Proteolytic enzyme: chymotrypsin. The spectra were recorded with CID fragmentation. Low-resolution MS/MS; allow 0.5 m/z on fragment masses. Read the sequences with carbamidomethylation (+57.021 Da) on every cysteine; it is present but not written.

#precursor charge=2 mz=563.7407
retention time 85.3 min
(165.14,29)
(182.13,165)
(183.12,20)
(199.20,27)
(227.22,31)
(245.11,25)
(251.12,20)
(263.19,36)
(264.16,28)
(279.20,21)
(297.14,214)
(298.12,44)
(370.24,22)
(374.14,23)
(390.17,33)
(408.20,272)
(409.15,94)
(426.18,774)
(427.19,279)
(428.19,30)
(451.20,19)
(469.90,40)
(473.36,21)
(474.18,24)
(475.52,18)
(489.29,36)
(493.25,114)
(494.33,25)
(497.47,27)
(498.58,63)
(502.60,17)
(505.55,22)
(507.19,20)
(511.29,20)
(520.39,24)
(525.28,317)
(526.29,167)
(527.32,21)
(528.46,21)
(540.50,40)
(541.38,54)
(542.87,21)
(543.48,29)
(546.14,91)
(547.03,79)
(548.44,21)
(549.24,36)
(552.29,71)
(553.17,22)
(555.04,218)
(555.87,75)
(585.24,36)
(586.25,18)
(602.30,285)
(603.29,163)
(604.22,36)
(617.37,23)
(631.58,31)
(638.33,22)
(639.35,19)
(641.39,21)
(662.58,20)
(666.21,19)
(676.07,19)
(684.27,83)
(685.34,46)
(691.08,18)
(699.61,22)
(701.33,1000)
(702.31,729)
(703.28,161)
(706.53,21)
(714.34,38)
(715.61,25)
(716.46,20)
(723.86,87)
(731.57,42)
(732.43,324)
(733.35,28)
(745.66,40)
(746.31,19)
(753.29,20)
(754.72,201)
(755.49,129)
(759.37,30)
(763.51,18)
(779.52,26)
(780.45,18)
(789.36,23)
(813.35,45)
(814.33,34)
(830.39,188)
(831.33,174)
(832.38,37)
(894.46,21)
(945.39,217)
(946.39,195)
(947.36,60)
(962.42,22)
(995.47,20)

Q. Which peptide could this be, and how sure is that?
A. NMQDLVEDY
Assignment confidence: very high

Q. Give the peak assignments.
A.
y1 182.13
y2 297.14
b3 374.14
y3-18 408.20
y3-18 13C 409.15
y3 426.18
y3 13C 427.19
b4 489.29
y4-18 507.19
y4 525.28
p-18^2 555.04
b5-17 585.24
b5-17 13C 586.25
b5 602.30
y5 638.33
b6-17 684.27
b6-17 13C 685.34
b6 701.33
y6 753.29
b7-17 813.35
b7 830.39
b8 945.39
y8-17 995.47

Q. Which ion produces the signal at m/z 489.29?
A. m/z: 489.29 | Ion: b4 | Description: the first 4 residues (NMQD), charge 1+

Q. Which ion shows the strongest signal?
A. m/z: 701.33 | Ion: b6 | Description: the first 6 residues (NMQDLV), charge 1+

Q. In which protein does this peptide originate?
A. Keratin, type II cytoskeletal 72 (KRT72, Q14CN4), residues 203 to 211 (not unique: other genes encoding it, 1).

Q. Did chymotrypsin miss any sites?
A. Yes, 1: after L5.